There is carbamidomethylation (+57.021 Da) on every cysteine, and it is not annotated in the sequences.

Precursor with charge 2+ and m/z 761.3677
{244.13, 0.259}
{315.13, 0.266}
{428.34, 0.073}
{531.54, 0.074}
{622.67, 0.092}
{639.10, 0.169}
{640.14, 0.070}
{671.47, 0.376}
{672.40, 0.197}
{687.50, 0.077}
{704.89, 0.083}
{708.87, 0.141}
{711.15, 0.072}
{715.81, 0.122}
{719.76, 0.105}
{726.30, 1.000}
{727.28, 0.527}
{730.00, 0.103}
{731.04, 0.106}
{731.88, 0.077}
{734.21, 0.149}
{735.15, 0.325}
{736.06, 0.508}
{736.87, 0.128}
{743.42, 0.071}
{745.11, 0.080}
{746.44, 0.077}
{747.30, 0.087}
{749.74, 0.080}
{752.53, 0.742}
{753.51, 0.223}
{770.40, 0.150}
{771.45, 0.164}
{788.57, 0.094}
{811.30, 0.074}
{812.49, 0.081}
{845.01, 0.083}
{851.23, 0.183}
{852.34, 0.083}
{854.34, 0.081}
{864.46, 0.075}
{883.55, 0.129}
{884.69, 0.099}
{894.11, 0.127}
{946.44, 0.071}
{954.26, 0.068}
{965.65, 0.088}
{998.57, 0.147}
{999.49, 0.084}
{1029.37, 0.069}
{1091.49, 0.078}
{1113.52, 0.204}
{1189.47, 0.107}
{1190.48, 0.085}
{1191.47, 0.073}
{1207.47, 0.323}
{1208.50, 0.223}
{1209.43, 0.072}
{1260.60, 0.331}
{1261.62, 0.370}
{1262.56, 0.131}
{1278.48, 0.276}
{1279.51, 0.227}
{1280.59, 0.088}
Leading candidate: CTFDDLVNEIAPK
How sure: 0.99
Elemental formula: C66H104N16O23S
Calculated mass: 1520.7181 Da
Bonds covered: 9 of 12
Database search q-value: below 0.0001
Protein's organism: Eubacterium limosum
Assigned peaks:
{244.13, 0.259} y2
{315.13, 0.266} y3
{428.34, 0.073} y4
{531.54, 0.074} ?
{622.67, 0.092} ?
{639.10, 0.169} b5
{640.14, 0.070} b5 13C
{671.47, 0.376} y6
{672.40, 0.197} y6 13C
{687.50, 0.077} ?
{704.89, 0.083} ?
{708.87, 0.141} ?
{711.15, 0.072} ?
{715.81, 0.122} ?
{719.76, 0.105} ?
{726.30, 1.000} ?
{727.28, 0.527} ?
{730.00, 0.103} ?
{731.04, 0.106} ?
{731.88, 0.077} ?
{734.21, 0.149} b6-H2O
{735.15, 0.325} ?
{736.06, 0.508} ?
{736.87, 0.128} ?
{743.42, 0.071} ?
{745.11, 0.080} ?
{746.44, 0.077} ?
{747.30, 0.087} ?
{749.74, 0.080} ?
{752.53, 0.742} precursor-H2O(2+)
{753.51, 0.223} ?
{770.40, 0.150} y7
{771.45, 0.164} ?
{788.57, 0.094} ?
{811.30, 0.074} ?
{812.49, 0.081} ?
{845.01, 0.083} ?
{851.23, 0.183} b7
{852.34, 0.083} b7 13C
{854.34, 0.081} ?
{864.46, 0.075} ?
{883.55, 0.129} y8
{884.69, 0.099} ?
{894.11, 0.127} ?
{946.44, 0.071} ?
{954.26, 0.068} ?
{965.65, 0.088} ?
{998.57, 0.147} y9
{999.49, 0.084} y9 13C
{1029.37, 0.069} ?
{1091.49, 0.078} ?
{1113.52, 0.204} y10
{1189.47, 0.107} b10-H2O
{1190.48, 0.085} ?
{1191.47, 0.073} ?
{1207.47, 0.323} b10
{1208.50, 0.223} b10 13C
{1209.43, 0.072} ?
{1260.60, 0.331} y11
{1261.62, 0.370} ?
{1262.56, 0.131} ?
{1278.48, 0.276} b11
{1279.51, 0.227} b11 13C
{1280.59, 0.088} ?

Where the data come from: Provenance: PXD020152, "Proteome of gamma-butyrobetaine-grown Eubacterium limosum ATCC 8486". Sample origin: Eubacterium limosum. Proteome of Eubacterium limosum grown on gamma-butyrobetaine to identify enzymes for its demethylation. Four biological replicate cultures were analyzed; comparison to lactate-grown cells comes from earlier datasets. Recorded for this sample: strain: ATCC 8486; genome: CP019962.1; material: cells; treatment: gamma-butyrobetaine as growth substrate; dose: 50 mM; medium: defined anaerobic low salt medium. Protease used: trypsin. The spectra were recorded on Orbitrap Fusion. Fragments were measured at unit resolution, so match them within 0.5 m/z.